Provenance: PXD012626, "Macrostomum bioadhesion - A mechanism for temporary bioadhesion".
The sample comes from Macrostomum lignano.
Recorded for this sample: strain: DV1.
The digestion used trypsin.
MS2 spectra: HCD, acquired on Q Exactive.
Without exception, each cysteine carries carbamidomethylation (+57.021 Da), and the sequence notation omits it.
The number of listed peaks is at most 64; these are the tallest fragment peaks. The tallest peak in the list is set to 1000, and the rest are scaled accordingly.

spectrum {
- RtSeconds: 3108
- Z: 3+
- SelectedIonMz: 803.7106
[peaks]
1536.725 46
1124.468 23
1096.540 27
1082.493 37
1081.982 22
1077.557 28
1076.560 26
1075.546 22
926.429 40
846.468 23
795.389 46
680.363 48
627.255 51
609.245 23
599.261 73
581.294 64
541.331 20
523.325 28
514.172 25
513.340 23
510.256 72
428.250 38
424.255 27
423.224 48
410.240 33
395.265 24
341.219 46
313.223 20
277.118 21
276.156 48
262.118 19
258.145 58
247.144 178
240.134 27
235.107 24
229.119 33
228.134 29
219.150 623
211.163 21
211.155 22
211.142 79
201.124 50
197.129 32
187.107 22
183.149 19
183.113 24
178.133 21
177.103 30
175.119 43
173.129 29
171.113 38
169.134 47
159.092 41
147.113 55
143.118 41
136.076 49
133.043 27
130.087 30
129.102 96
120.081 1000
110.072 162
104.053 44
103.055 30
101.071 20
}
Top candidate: FVIDCTHPVEDGIMDVASFEK [50%] / FVLDCTHPVEDGIMDVASFEK [50%]
Leucine and isoleucine cannot be told apart here.
Annotation, taking the likeliest candidate: y1 147.113, y2 276.156, y3 423.224, y4 510.256, y5 581.294, y6 680.363, y7 795.389, y8 926.429, y10 1096.540, y14 1536.725, y19^2 1081.982, b2 247.144, y1-H2O 129.102, y1-NH3 130.087, y2-H2O 258.145, a2 219.150, internal GI-CO 143.118, internal PV-CO 169.134, internal GI 171.113, internal PV 197.129, internal ID-CO 201.124, internal ID 229.119, internal SF 235.107, internal FE 277.118, internal DCTH 514.172, immonium M 104.053, immonium H 110.072, immonium F 120.081, immonium C(cam) 133.043, y19^2 isotope 1082.493